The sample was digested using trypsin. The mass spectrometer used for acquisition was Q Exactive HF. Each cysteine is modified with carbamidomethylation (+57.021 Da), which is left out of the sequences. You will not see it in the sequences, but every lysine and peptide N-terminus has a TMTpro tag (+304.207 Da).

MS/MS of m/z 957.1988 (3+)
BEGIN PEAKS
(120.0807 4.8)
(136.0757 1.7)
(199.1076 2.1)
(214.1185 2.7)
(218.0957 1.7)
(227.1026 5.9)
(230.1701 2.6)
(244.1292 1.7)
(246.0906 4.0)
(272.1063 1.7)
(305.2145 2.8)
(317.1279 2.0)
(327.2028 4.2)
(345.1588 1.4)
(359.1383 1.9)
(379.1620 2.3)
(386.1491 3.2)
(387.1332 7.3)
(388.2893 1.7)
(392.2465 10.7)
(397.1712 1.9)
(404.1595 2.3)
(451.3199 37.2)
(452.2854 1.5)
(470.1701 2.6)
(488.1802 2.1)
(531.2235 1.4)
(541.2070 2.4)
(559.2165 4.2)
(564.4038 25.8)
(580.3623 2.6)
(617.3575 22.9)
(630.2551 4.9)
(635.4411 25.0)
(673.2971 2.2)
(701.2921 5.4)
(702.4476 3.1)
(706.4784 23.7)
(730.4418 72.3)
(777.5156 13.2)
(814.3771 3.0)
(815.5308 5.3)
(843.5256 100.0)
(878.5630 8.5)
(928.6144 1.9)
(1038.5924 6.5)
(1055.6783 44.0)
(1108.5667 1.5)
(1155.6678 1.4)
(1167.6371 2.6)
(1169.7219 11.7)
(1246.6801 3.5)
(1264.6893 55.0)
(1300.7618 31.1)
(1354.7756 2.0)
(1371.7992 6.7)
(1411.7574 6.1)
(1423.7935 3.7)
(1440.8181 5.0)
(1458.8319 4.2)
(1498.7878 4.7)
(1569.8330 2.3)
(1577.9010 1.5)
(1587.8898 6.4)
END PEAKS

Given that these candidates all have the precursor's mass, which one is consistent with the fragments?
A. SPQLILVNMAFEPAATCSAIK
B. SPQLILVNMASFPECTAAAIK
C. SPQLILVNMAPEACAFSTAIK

Choose B, SPQLILVNMASFPECTAAAIK. Matching b and y ions: 13 for A, 21 for B and 13 for C.

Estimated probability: 99%
Explained peaks: 451.32 = y1 | 564.40 = y2 | 635.44 = y3 | 706.48 = y4 | 777.52 = y5 | 878.56 = y6 | 1038.59 = y7 | 1167.64 = y8 | 1264.69 = y9 | 1411.76 = y10 | 1498.79 = y11 | 1569.83 = y12 | 392.25 = b1 | 617.36 = b3 | 730.44 = b4 | 843.53 = b5 | 1055.68 = b7 | 1169.72 = b8 | 1300.76 = b9 | 1371.80 = b10 | 1458.83 = b11 | 1246.68 = y9-18 | 1354.78 = b10-17 | 1440.82 = b11-18 | 1587.89 = b12-18 | 702.45 = a4 | 815.53 = a5 | 199.11 = internal PE-28 | 214.12 = internal VN | 218.10 = internal NM-28 | 227.10 = internal PE | 244.13 = internal TAA | 246.09 = internal NM | 317.13 = internal NMA | 327.20 = internal LVN | 345.16 = internal VNM | 387.13 = internal PEC | 404.16 = internal NMAS | 452.29 = internal PQLI | 488.18 = internal PECT | 559.22 = internal PECTA | 630.26 = internal PECTAA | 120.08 = F immonium | 305.21 = tag ion